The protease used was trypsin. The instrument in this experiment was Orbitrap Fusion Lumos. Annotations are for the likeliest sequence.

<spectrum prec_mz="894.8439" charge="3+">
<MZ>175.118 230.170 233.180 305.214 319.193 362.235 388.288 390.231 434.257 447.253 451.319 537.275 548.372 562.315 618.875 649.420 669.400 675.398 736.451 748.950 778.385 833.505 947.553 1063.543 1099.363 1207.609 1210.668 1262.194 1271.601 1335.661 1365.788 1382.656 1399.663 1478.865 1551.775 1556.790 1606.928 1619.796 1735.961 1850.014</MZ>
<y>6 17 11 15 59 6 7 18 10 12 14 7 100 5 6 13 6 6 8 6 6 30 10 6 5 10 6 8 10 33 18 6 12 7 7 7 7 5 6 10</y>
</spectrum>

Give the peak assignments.
305.21 = cleaved tag, 434.26 = b1+, 451.32 = y1+, 548.37 = y2+, 562.32 = b2+, 618.88 = b5++, 649.42 = y3+, 675.40 = b3+, 736.45 = y4+, 833.51 = y5+, 947.55 = y6+, 1365.79 = b6+, 1478.87 = b7+, 1606.93 = b8+, 1735.96 = b9+, 1850.01 = b10+

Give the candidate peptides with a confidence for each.
[TMTpro]-EQLK[TMTpro]EELQENPSTPK[TMTpro]
Estimated confidence: 99%
Close rivals: none in contention

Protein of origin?
Serine/threonine-protein kinase TAO2 (Taok2, Q6ZQ29), residues 599 to 613.

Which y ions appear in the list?
y1, y2, y3, y4, y5 and y6.

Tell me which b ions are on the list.
b1, b2, b3, b5, b6, b7, b8, b9 and b10.

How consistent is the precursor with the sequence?
Theoretical m/z 894.8425; mass error +1.5 ppm.